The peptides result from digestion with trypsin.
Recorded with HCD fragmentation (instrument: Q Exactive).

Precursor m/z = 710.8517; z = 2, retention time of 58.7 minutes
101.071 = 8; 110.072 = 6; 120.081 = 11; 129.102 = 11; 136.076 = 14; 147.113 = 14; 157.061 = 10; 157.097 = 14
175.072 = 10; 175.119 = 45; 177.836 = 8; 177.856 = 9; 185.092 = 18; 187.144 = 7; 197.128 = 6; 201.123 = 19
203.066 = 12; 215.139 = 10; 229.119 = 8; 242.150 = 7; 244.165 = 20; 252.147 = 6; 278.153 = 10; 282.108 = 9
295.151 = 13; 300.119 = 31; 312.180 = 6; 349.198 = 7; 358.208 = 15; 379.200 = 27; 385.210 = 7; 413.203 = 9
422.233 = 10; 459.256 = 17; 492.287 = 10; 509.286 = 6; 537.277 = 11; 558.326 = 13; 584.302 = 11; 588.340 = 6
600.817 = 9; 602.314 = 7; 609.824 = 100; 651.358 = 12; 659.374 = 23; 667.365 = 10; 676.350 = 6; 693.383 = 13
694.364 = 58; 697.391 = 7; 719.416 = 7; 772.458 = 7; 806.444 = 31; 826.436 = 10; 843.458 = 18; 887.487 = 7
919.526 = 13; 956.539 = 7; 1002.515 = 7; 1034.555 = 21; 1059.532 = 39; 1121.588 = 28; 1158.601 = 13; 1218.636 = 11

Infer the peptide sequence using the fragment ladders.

Precursor neutral mass is 1419.689 Da (m/z 710.8517, charge state 2+).

Reading from the C-terminal end, the y series starts at water plus a proton (19.018):
y1 147.113: +128.095 = K
y2 278.153: +131.040 = M
y3 379.200: +101.047 = T
y4 492.287: +113.087 = L/I
y6 719.416: +227.129 = a gap that could be A + R, or L/I + N, or Q + V
y7 806.444: +87.028 = S
y8 919.526: +113.082 = L/I
y9 1034.555: +115.029 = D
y10 1121.588: +87.033 = S
y11 1218.636: +97.048 = P
From the last y ion to the whole peptide (MH+): 202.06 = a gap that could be A + M, or D + S

b series, N-terminal end first, starting from the mass of a proton (1.007):
b2 203.066: +202.059 = a gap that could be A + M, or D + S
b3 300.119: +97.053 = P

What the steps support is [202.059 Da]PSDLS[227.129 Da]LTMK; they leave the rest open. I and L are not distinguished.

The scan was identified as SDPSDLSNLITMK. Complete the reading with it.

Gap 202.059 -> SD (202.059)
Gap 227.129 -> NL (227.127)
The whole peptide comes to 1419.692 Da, against 1419.689 measured.

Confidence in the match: almost certain, 99%
Fragment matches: y1 = 147.113 | y2 = 278.153 | y3 = 379.200 | y4 = 492.287 | y6 = 719.416 | y7 = 806.444 | y8 = 919.526 | y9 = 1034.555 | y10 = 1121.588 | y11 = 1218.636 | y11++ = 609.824 | b2 = 203.066 | b3 = 300.119 | y1-H2O = 129.102 | y5-NH3 = 588.340 | y11-H2O++ = 600.817 | b3-H2O = 282.108 | a2 = 175.072 | internal PSDL = 413.203